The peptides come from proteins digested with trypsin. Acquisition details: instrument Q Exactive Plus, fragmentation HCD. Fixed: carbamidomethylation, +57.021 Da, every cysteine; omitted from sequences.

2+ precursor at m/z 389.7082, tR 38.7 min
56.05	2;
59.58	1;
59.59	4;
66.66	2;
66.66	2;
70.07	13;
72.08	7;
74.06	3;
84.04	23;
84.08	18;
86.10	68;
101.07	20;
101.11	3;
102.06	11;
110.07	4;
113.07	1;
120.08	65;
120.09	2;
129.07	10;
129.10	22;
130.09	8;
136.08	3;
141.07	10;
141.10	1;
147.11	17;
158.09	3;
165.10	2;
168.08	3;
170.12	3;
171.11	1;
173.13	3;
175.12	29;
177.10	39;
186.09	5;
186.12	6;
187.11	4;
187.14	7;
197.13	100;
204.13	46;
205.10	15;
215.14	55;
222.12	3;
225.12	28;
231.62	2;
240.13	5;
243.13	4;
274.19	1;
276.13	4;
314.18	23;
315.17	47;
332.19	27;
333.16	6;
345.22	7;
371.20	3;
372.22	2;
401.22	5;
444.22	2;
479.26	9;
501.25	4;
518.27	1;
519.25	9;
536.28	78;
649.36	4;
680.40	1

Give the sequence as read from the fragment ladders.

The precursor's neutral mass is 777.402 Da, given m/z 389.7082 and charge 2+.

y ladder, starting at 19.018 for water plus a proton, read from the C-terminus:
y1 147.11: +128.09 = K
y2 204.13: +57.02 = G
y3 332.19: +128.06 = Q
y4 479.26: +147.07 = F
y5 536.28: +57.02 = G
y6 649.36: +113.08 = L/I
Spacing between the final y ion and MH+: 129.05 = E

It matches ELGFQGK, which is 777.402 Da by calculation. The mass differences alone cannot distinguish L from I.

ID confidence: 0.99
Fragment assignments:
| m/z | ion |
|---|---|
| 84.04 | immonium E-H2O |
| 84.08 | immonium K-NH3 |
| 86.10 | immonium L/I |
| 101.07 | immonium Q |
| 101.11 | immonium K |
| 102.06 | a1 |
| 120.08 | immonium F |
| 129.10 | y1-H2O |
| 130.09 | y1-NH3 |
| 147.11 | y1 |
| 158.09 | internal QG-CO |
| 171.11 | internal LG |
| 177.10 | internal GF-CO |
| 186.09 | internal QG |
| 186.12 | y2-H2O |
| 187.11 | y2-NH3 |
| 204.13 | y2 |
| 205.10 | internal GF |
| 215.14 | a2 |
| 225.12 | b2-H2O |
| 231.62 | y4-NH3++ |
| 240.13 | y4++ |
| 243.13 | b2 |
| 276.13 | internal FQ |
| 314.18 | y3-H2O |
| 315.17 | y3-NH3 |
| 332.19 | y3 |
| 333.16 | internal GFQ |
| 479.26 | y4 |
| 519.25 | y5-NH3 |
| 536.28 | y5 |
| 649.36 | y6 |